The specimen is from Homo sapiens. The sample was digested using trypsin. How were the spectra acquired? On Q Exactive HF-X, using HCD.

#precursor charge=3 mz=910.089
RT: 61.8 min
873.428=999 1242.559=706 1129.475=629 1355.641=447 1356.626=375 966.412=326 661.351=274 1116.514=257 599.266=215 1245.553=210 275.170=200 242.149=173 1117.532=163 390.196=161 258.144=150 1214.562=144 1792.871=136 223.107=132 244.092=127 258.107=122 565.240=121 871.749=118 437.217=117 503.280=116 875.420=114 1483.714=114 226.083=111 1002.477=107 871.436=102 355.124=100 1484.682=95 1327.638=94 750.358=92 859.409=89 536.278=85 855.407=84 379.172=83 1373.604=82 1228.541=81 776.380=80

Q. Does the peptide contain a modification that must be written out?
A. None to report.

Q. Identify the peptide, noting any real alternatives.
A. SYIDRDSEYLLQENEPDGTLDQK
Conf.: very strong, 99%

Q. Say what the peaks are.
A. a2 223.107, internal EN-H2O 226.083, internal LQ 242.149, internal EN 244.092, internal QE 258.107, y2-NH3 258.144, y2 275.170, y3 390.196, y8^2 437.217, y4 503.280, b9^2 565.240, internal PDGTLD 599.266, y6 661.351, y7 776.380, y8 873.428, b8 966.412, y9 1002.477, y10 1116.514, b9 1129.475, a10 1214.562, b10 1242.559, y11 1245.553, b11 1355.641, y12 1373.604

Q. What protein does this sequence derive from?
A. ATP-dependent DNA/RNA helicase DHX36 (DHX36, Q9H2U1), residues 161 to 183.

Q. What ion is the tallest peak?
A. m/z 873.428 is assigned as y8, that is, the last 8 residues (PDGTLDQK), charge 1+.

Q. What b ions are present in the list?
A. b8, b9, b10 and b11.